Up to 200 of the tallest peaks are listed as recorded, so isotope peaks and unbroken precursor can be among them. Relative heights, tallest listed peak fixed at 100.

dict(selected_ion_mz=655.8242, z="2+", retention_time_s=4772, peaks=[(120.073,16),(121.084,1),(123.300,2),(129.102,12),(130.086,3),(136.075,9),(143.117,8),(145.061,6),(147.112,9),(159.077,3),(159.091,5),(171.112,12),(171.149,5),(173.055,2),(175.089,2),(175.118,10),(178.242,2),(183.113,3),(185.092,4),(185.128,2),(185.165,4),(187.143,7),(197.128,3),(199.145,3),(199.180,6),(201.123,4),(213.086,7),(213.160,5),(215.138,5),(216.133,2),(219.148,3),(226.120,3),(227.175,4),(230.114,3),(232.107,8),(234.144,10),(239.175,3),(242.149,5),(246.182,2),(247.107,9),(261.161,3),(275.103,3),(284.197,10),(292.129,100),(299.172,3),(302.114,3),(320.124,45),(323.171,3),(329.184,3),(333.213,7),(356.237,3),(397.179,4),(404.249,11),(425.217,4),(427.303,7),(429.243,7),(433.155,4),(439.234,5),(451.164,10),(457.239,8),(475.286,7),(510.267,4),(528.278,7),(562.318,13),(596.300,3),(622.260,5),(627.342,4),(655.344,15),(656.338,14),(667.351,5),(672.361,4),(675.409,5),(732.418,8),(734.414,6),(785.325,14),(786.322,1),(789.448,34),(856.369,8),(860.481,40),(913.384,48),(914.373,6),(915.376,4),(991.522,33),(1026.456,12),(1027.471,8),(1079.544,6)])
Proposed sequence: [Carbamidomethyl]-DFMAGGISAAVSK
Estimated probability: 0.55
Not ruled out: D[Carbamidomethyl]FMAGGISAAVSK (0.30)
These differ only in where the modification sits.
Protein match: ADP/ATP translocase (g.14625, A0A1B6FIQ2)
Protein positions: 12-24
Matched peaks (top candidate):
m/z 129.102: y1-H2O
m/z 130.086: y1-NH3
m/z 143.117: int(GI-CO)
m/z 145.061: a1
m/z 147.112: y1
m/z 159.077: int(SA)
m/z 171.112: int(GI)
m/z 173.055: b1
m/z 183.113: int(IS-H2O)
m/z 201.123: int(IS)
m/z 216.133: y2-H2O
m/z 230.114: int(SAA)
m/z 234.144: y2
m/z 242.149: int(AAV)
m/z 292.129: a2
m/z 299.172: int(AGGI)
m/z 302.114: b2-H2O
m/z 320.124: b2
m/z 329.184: int(GISA)
m/z 333.213: y3
m/z 404.249: y4
m/z 433.155: b3-H2O
m/z 451.164: b3
m/z 475.286: y5
m/z 562.318: y6
m/z 732.418: y8
m/z 789.448: y9
m/z 860.481: y10
m/z 991.522: y11

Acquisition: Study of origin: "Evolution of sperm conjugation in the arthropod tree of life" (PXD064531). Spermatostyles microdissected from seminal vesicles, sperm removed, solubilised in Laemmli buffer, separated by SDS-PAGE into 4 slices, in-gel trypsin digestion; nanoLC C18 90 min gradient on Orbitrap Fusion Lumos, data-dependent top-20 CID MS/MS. Recorded for this sample: organism: Cuerna striata; material: spermatostyles (pooled from several males); extract: SDS-PAGE gel slice, in-gel tryptic digest; fraction: gel slice 3. Protein digestion was performed with trypsin. The instrument in this experiment was Orbitrap Fusion Lumos.